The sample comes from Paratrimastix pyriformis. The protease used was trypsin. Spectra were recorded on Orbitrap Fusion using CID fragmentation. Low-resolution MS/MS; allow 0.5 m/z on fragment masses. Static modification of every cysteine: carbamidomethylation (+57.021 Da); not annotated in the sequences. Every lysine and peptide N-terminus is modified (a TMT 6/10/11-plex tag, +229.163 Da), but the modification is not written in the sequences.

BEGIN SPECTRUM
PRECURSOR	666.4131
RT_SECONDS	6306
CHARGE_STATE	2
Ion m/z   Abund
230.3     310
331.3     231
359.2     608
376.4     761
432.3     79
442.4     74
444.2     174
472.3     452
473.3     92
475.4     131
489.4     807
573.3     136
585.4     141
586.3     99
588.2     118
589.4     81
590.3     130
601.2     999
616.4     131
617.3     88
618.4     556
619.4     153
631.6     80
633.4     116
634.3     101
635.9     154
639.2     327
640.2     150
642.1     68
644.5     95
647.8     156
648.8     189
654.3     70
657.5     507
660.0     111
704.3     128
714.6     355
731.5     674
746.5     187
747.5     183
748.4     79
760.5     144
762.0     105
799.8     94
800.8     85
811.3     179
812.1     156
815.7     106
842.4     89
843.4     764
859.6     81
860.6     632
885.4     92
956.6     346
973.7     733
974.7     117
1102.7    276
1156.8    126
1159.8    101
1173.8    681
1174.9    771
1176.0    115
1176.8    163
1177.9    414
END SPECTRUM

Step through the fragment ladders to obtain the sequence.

A precursor at m/z 666.4131 with charge 2+ means a neutral mass of 1330.812 Da.

Stepping through the y ions from the C-terminus, beginning from water plus a proton (19.018):
y1 376.4: +357.4 = K(+229.16)
y2 489.4: +113.0 = L/I
y3 618.4: +129.0 = E
y4 731.5: +113.1 = L/I
y5 860.6: +129.1 = E
y6 973.7: +113.1 = L/I
MH+ exceeds the last y ion by 358.1, corresponding to E with the terminal +229.16

b ions read from the N-terminal end; the starting point is a proton (1.007):
b1 359.2: +358.2 = E with the terminal +229.16
b2 472.3: +113.1 = L/I
b3 601.2: +128.9 = E
b4 714.6: +113.4 = L/I
b5 843.4: +128.8 = E
b6 956.6: +113.2 = L/I
The whole peptide (MH+ - H2O) lies 357.2 above the last b ion, matching K(+229.16)

Peptide matched to the spectrum: EIEIELK, computed mass 1330.811 Da. The steps do not tell L from I, so the letters chosen there are not shown by the ladders.

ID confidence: almost certain
Peak annotations: {"331.3": "a(1)", "359.2": "b(1)", "376.4": "y(1)", "444.2": "a(2)", "472.3": "b(2)", "473.3": "b(2)+i", "489.4": "y(2)", "573.3": "a(3)", "601.2": "b(3)", "618.4": "y(3)", "619.4": "y(3)+i", "657.5": "parent-H2O^2", "714.6": "b(4)", "731.5": "y(4)", "843.4": "b(5)", "860.6": "y(5)", "956.6": "b(6)", "973.7": "y(6)", "974.7": "y(6)+i"}